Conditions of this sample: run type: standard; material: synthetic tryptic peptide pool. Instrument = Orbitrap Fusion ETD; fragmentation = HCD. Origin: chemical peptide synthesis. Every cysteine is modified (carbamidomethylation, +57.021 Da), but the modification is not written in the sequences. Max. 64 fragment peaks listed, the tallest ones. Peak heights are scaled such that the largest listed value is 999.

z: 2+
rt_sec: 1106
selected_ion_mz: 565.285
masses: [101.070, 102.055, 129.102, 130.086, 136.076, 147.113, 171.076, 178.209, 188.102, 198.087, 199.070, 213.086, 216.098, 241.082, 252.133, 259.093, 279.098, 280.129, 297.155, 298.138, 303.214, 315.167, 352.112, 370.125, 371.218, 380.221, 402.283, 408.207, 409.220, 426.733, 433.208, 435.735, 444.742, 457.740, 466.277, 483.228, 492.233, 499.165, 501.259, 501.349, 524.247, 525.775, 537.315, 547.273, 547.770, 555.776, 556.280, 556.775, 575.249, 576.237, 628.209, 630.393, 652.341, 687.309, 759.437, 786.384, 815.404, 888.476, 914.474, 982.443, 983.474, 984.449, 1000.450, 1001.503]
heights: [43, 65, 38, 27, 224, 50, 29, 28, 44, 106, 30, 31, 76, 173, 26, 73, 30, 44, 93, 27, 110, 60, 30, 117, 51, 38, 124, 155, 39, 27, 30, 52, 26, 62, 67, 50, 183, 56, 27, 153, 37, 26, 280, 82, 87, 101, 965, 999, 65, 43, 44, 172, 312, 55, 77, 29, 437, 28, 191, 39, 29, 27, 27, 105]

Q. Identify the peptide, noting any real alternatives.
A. QSVYDAYRK [99%]

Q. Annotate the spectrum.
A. 101.070 a1, 129.102 y1-H2O, 130.086 y1-NH3, 136.076 imm(Y), 147.113 y1, 188.102 a2, 198.087 b2-H2O, 199.070 b2-NH3, 216.098 b2, 279.098 internal YD, 297.155 b3-H2O, 298.138 b3-NH3, 303.214 y2, 315.167 b3, 408.207 y6^2, 457.740 y7^2, 466.277 y3, 483.228 b8-H2O^2, 492.233 b8^2, 501.259 y8^2, 537.315 y4, 556.280 parent-H2O^2, 556.775 parent-NH3^2, 575.249 b5-H2O, 652.341 y5, 815.404 y6, 914.474 y7, 1001.503 y8

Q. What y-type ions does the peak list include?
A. y1, y2, y3, y4, y5, y6, y7 and y8.

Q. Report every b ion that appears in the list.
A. b2, b3 and b8.

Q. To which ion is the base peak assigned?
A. You are looking at parent-NH3^2 at m/z 556.775, which corresponds to the whole peptide after loss of ammonia.

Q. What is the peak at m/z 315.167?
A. You are looking at b3 at m/z 315.167, which corresponds to the first 3 residues (QSV), charge 1+.